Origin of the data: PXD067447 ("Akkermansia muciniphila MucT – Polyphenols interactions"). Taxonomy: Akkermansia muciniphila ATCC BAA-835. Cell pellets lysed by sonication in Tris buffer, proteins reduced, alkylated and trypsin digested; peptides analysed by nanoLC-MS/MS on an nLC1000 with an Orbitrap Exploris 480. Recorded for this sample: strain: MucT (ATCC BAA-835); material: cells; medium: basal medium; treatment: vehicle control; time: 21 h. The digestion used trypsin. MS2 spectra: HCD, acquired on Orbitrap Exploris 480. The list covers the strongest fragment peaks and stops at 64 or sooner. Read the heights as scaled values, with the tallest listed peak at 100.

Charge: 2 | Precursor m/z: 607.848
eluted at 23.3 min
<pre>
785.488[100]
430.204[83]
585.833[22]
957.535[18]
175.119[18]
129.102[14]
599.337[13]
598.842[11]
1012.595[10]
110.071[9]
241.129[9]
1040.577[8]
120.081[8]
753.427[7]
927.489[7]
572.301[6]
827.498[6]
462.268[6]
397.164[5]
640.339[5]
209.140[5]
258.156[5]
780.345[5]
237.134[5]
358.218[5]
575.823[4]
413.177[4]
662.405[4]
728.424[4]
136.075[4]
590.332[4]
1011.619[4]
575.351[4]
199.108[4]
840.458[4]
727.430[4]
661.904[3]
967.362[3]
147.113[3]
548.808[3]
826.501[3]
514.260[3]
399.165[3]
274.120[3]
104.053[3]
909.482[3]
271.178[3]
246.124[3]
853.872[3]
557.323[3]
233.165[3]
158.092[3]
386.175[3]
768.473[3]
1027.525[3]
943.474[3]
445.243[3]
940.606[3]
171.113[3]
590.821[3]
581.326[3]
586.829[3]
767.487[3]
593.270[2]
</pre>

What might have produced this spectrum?
TRGDPLLSSLR
Reliability: 0.99

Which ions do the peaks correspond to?
y1 175.12
y4 462.27
y5 575.35
y7 785.49
y9 957.54
y10++ 557.32
b2 258.16
b4 430.20
b6 640.34
b7 753.43
b8 840.46
b9 927.49
b10 1040.58
y1-NH3 158.09
y2-NH3 271.18
y4-NH3 445.24
y10-NH3++ 548.81
b2-NH3 241.13
b4-NH3 413.18
b9-H2O 909.48
p-H2O++ 598.84
p-NH3++ 599.34

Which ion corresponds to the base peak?
The peak at m/z 785.488 is the ion y7, which here means the last 7 residues (PLLSSLR), charge 1+.

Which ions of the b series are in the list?
b2, b4, b6, b7, b8, b9 and b10.

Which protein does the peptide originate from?
UBA/THIF-type NAD/FAD binding protein (Amuc_0073, B2ULC9), residues 166 to 176.

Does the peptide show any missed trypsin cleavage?
The chain stayed uncut after R2, which makes 1.